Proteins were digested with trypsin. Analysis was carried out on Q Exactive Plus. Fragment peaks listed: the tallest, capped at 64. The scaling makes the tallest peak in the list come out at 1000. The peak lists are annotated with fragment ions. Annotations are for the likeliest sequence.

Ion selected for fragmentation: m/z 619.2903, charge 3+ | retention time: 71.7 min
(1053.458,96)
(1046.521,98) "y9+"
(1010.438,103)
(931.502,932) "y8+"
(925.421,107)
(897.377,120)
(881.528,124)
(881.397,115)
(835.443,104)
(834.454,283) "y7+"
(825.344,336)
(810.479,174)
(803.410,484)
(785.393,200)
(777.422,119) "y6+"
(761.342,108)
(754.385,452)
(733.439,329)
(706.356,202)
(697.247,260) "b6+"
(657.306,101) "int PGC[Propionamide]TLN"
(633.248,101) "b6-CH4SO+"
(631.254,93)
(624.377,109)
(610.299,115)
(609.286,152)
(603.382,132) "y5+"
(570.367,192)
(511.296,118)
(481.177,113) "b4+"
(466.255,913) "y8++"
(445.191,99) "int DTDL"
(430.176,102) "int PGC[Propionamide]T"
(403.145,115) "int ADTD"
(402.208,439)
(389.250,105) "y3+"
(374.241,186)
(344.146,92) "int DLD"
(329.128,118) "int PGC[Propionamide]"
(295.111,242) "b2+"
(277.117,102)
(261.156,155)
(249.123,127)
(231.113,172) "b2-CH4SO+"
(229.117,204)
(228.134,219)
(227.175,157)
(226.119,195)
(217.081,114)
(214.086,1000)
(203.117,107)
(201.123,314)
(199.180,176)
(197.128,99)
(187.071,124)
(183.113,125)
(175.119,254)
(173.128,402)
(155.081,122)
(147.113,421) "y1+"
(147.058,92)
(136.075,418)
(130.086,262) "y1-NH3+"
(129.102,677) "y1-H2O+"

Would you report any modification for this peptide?
Yes. Present: oxidation on M2 and propionamide on C11.

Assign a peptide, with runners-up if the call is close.
FM[Oxidation]ADTDLDPGC[Propionamide]TLNKK, probability 90%

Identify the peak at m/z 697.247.
Peak m/z 697.247 -> b6+: the first 6 residues (FMADTD), charge 1+.